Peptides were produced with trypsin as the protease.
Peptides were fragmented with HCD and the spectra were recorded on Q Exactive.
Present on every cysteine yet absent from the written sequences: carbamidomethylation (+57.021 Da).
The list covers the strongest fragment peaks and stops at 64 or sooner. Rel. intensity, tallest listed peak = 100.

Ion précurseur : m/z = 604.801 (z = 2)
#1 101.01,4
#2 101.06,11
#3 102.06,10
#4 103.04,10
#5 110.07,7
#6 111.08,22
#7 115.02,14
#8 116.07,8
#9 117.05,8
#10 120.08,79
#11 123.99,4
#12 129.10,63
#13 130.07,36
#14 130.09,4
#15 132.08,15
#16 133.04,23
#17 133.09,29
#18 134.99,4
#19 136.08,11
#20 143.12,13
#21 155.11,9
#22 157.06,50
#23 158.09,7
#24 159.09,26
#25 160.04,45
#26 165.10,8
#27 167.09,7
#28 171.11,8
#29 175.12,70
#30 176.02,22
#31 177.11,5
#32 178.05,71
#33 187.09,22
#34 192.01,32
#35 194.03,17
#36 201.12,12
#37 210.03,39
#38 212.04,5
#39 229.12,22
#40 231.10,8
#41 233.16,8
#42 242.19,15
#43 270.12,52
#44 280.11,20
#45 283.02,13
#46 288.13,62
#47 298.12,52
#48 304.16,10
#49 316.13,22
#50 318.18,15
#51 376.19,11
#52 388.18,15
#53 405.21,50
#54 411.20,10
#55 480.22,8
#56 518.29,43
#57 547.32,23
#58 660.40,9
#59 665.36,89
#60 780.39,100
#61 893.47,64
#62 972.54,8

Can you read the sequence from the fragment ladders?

With m/z 604.801 and charge 2+, the precursor has a neutral mass of 1207.587 Da.

y ions: C-terminus first, starting mass water plus a proton (19.018):
y1 175.12: +156.10 = R
y2 304.16: +129.04 = E
y3 405.21: +101.05 = T
y4 518.29: +113.08 = L/I
y5 665.36: +147.07 = F
y6 780.39: +115.03 = D
y7 893.47: +113.08 = L/I
Remainder from the last y ion to MH+: 315.12 = tentatively E + W, order unknown

Putting the steps together: [gap 315.12]LDFLTER. This is not a full sequence. Read L as L or I.

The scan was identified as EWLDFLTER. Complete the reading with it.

315.12 Da is EW, whose residues add up to 315.122.
Its calculated mass is 1207.587 Da, and the precursor gives 1207.587.

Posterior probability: 99%
Marked peaks: 175.12 = y1, 304.16 = y2, 405.21 = y3, 518.29 = y4, 665.36 = y5, 780.39 = y6, 893.47 = y7, 316.13 = b2, 158.09 = y1-NH3, 388.18 = y3-NH3, 298.12 = b2-H2O, 411.20 = b3-H2O, 102.06 = a1, 288.13 = a2, 201.12 = int. LD-CO, 229.12 = int. LD, 231.10 = int. TE, 376.19 = int. LDF, 120.08 = imm F, 159.09 = imm W